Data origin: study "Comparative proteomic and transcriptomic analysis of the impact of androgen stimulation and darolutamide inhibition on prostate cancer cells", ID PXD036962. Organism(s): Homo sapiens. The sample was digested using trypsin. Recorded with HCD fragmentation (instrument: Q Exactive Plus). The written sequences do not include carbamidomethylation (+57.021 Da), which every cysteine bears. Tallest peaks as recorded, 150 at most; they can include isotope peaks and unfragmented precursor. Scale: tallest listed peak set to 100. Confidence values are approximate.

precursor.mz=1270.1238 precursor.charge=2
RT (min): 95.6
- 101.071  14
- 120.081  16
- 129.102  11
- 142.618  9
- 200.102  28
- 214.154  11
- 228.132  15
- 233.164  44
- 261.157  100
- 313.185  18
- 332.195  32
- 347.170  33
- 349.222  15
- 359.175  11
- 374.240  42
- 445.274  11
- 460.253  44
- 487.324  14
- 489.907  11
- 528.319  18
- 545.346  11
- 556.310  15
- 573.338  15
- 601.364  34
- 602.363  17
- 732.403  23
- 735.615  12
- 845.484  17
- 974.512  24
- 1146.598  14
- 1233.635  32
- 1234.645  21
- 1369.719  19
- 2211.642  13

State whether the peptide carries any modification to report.
Yes, the following: oxidation on M10.

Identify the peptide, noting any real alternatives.
LFAQLAGDDM[+15.9949]EVSATELMNILNK
Conf.: near certain, 99%

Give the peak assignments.
374.240 [y3+ +LNK] | 487.324 [y4+ +I] | 601.364 [y5+ +N] | 732.403 [y6+ +M] | 845.484 [y7+ +L] | 974.512 [y8+ +E] | 1146.598 [y10+ +AT] | 1233.635 [y11+ +S] | 261.157 [b2+ +LF] | 332.195 [b3+ +A] | 460.253 [b4+ +Q] | 573.338 [b5+ +L] | 129.102 [y1-H2O+] | 556.310 [b5-NH3+] | 233.164 [a2+] | 200.102 [int. AQ] | 228.132 [int. NI] | 313.185 [int. AQL] | 347.170 [int. FAQ] | 359.175 [int. LMN] | 101.071 [Imm-Q] | 120.081 [Imm-F] | 602.363 [y5+ 13C] | 1234.645 [y11+ 13C]